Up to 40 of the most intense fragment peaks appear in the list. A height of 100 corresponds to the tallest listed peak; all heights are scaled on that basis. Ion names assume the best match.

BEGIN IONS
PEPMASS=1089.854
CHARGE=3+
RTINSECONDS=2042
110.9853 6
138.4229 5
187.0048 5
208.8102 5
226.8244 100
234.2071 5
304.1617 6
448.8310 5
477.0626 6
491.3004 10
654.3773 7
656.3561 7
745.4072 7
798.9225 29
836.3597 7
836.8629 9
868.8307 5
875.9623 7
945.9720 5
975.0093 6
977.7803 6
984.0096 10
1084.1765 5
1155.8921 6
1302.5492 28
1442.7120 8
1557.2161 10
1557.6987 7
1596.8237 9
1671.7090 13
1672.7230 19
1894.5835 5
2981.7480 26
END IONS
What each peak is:
304.1617,y2
1302.5492,y12
1671.7090,y16
836.3597,y16^2+
491.3004,b3^2+
654.3773,b6^2+
1596.8237,b9
798.9225,b9^2+
875.9623,b11^2+
975.0093,b13-NH3^2+
1084.1765,precursor-NH3^3+
836.8629,y16^2+ M+1
1672.7230,y16 M+1
ID: [+304.2071]-K[+304.2071]DEPTQSSDPGSQPNSEEQAGGEER
Match confidence: 0.90
Mods: a TMTpro tag on the N-terminus and a TMTpro tag on K1 | Calculated mass: 3266.5420 Da | Cleavages seen: 6 of 24 | Observed mass: 3266.540 Da | Stretches of unproven order: K1-E3, P4-Q6, S7-D9, P10-G11, S12-Q13, P14-E23, E24-R25

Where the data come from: Cleavage enzyme: trypsin. For these measurements the instrument was Orbitrap Fusion Lumos.